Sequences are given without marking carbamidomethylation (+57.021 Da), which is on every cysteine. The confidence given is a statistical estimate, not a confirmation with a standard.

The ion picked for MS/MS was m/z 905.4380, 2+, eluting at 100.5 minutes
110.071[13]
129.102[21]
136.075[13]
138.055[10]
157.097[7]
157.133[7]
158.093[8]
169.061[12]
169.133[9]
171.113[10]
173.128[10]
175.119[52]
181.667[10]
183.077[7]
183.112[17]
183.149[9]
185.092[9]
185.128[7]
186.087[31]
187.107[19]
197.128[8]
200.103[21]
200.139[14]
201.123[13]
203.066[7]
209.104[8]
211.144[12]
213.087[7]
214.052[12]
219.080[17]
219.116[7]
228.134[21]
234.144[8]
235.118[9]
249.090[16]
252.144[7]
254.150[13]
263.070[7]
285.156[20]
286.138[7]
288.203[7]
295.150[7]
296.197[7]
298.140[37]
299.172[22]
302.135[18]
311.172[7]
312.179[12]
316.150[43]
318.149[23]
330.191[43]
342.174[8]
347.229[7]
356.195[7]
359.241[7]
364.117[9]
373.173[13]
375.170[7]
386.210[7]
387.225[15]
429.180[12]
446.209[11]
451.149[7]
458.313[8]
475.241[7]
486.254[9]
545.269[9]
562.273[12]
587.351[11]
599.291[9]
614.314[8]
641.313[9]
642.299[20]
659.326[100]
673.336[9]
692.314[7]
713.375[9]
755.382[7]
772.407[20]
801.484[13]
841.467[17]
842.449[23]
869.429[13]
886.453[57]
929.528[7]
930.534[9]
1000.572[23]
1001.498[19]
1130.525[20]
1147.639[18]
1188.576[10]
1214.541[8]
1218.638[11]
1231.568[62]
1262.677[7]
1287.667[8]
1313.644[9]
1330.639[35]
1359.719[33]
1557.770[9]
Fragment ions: {"158.093": "y(1)-17", "175.119": "y(1)", "185.092": "b(2)-64", "249.090": "b(2)", "288.203": "y(2)", "359.241": "y(3)", "364.117": "b(3)", "451.149": "b(4)", "458.313": "y(4)", "587.351": "y(5)", "801.484": "y(7)", "929.528": "y(8)", "1000.572": "y(9)", "1147.639": "y(10)", "1262.677": "y(11)", "1359.719": "y(12)"}
Leading candidate: TM(ox)DSPDFAQTIEVAIR - good
Mods: oxidation on M2
Theoretical neutral mass: 1808.8615 Da
Precursor mass error: -0.0 ppm
Share of listed intensity explained: 16%
Cleavages seen: 13 of 15
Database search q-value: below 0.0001
Taxon: Mycobacterium tuberculosis
Further peaks fit a co-eluting peptide: LSDVAQVAM(ox)VQNLVTEDNLPSYHR/3 at m/z 905.79, with b(2) 201.123, y(2) 312.179, b(3) 316.150, y(3) 475.241, b(5) 486.254, y(4) 562.273, b(6) 614.314, y(5) 659.326, y(6) 772.407, y(7) 886.453, y(9) 1130.525, y(10) 1231.568, y(11) 1330.639, y(13) 1557.770

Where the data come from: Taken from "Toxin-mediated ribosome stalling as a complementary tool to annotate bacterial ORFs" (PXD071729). The biological source of the sample is Mycobacterium tuberculosis H37Rv. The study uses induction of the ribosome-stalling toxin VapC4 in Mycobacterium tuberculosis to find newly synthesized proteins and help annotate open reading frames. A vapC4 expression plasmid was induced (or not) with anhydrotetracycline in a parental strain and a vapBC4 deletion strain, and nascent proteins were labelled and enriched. Peptides were produced with trypsin as the protease. Data acquired on Orbitrap Eclipse.